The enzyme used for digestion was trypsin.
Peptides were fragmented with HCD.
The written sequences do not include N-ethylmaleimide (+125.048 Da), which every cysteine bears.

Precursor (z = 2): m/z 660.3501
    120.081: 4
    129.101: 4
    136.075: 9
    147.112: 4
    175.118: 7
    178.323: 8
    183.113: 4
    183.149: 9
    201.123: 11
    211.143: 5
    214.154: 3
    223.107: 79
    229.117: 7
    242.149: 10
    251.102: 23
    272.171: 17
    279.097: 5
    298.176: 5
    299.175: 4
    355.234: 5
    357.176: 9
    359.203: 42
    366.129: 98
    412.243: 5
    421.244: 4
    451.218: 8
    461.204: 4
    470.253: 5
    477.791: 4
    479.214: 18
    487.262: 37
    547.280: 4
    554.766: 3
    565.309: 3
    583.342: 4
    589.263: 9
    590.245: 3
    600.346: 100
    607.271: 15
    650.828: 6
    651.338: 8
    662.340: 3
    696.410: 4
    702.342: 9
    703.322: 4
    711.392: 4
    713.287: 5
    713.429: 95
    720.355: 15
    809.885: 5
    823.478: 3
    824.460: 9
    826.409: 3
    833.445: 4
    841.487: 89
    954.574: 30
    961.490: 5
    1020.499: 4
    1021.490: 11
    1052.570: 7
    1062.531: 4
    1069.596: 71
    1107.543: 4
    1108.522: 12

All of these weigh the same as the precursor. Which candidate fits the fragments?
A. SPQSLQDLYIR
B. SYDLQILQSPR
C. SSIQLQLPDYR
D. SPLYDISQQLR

B = SYDLQILQSPR.

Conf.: very strong
Assigned peaks:
175.118: y1
272.171: y2
359.203: y3
487.262: y4
600.346: y5
713.429: y6
841.487: y7
421.244: y7^2
954.574: y8
477.791: y8^2
1069.596: y9
251.102: b2
366.129: b3
479.214: b4
607.271: b5
720.355: b6
833.445: b7
961.490: b8
823.478: y7-H2O
824.460: y7-NH3
412.243: y7-H2O^2
1052.570: y9-NH3
461.204: b4-H2O
589.263: b5-H2O
590.245: b5-NH3
702.342: b6-H2O
703.322: b6-NH3
223.107: a2
451.218: a4
201.123: internal-DL-CO
214.154: internal-LQ-CO
229.117: internal-DL
242.149: internal-LQ
279.097: internal-YD
355.234: internal-LQI
357.176: internal-DLQ
136.075: imm Y